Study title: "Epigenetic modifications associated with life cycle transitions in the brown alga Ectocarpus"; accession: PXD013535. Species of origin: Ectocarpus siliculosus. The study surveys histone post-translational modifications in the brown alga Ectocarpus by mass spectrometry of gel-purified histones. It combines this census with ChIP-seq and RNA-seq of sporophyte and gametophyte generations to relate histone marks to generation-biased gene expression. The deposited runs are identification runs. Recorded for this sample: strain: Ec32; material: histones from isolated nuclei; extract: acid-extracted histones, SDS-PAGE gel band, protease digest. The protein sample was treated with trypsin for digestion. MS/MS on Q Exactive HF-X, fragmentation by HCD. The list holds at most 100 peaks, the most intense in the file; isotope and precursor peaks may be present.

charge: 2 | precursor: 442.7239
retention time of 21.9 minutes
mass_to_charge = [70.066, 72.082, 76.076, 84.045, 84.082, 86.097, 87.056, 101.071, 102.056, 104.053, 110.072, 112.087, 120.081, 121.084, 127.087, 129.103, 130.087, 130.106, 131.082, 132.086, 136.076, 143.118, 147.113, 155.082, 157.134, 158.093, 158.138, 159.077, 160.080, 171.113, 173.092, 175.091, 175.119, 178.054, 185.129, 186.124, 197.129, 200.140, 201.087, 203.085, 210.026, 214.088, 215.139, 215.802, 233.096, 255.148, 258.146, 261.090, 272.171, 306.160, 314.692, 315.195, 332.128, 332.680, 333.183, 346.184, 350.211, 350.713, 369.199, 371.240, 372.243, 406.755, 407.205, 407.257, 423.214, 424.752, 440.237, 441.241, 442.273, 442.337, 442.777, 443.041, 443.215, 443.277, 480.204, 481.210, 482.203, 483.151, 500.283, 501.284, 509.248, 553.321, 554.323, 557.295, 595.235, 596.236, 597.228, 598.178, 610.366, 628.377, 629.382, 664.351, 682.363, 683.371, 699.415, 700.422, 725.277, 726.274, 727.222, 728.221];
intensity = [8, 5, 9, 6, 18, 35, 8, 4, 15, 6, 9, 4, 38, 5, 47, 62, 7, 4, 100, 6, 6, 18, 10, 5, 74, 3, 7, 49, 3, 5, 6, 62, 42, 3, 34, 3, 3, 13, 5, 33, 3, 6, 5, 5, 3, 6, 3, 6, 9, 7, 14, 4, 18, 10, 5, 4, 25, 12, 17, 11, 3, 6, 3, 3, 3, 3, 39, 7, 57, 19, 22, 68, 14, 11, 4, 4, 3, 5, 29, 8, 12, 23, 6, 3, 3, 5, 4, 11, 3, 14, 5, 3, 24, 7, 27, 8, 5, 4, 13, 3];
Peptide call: AMEIAGHR 99%
Formula: C36H61N13O11S
Error: -0.2 ppm
Share of listed intensity explained: 26%
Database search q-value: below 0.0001
Source protein: YbjN domain-containing protein (Esi_0133_0037, D7FJD8)
Position in protein: 151-158
Protein's organism: Ectocarpus siliculosus
Residues the ladder does not order: G6-H7
Marked peaks:
- immonium E-18, 84.045
- immonium L/I, 86.097
- immonium E, 102.056
- immonium M, 104.053
- immonium H, 110.072
- immonium R-17, 112.087
- y1-17, 158.093
- a2, 175.091
- y1, 175.119
- b2, 203.085
- b3, 332.128
- y6-18^2+, 332.680
- y6-18^2+ isotope, 333.183
- y3, 369.199
- y7^2+, 407.205
- y4-17, 423.214
- y4, 440.237
- y4 isotope, 441.241
- y5, 553.321
- y5 isotope, 554.323
- y6-18, 664.351
- y6, 682.363
- y6 isotope, 683.371